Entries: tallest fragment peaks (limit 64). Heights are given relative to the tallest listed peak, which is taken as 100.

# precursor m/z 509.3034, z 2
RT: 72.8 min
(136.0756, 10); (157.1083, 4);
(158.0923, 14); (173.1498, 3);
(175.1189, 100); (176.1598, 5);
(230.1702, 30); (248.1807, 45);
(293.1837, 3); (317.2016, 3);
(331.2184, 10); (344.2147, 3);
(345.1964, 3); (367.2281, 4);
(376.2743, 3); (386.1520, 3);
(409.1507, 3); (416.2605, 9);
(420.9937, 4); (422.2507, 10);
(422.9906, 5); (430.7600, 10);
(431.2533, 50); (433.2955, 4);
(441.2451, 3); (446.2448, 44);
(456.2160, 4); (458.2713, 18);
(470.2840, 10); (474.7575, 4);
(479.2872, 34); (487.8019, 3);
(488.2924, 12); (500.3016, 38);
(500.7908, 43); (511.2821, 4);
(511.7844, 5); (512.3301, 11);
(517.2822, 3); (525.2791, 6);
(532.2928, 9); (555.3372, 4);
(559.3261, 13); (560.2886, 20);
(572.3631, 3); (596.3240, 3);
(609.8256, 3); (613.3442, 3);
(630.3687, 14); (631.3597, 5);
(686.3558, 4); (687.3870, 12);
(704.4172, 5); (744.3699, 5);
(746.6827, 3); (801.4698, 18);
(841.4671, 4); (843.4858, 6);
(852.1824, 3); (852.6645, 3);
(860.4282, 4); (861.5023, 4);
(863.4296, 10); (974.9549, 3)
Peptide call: [+229.1629]-TDLAGRR (98%)
Formula: C39[13C]4H77N14[15N]O13; Theoretical neutral mass: 1016.5930 Da; Precursor error: -0.7 ppm; Bonds covered: 6 of 6; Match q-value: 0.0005; Neutral mass: 1016.592 Da; Order not fixed by the main ion series: none
Peak assignments:
y1-H2O	157.11
y1-NH3	158.09
y1	175.12
cleaved tag	230.17
b1	331.22
b6++	422.25
b2	446.24
parent-H2O++	500.30
parent-NH3++	500.79
y5-NH3	555.34
b3	559.33
y5	572.36
b4	630.37
b5	687.39
b6	843.49

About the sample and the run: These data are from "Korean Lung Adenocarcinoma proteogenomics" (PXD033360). Sample species: Homo sapiens. The sample: material: lung tissue; clinical group: never-smoker lung adenocarcinoma without EGFR or ALK alteration; extract: tryptic peptides, high-pH reversed-phase fraction, global proteome; fraction: 10. The protease here was trypsin. For these measurements the instrument was Q Exactive and fragmentation was done by HCD.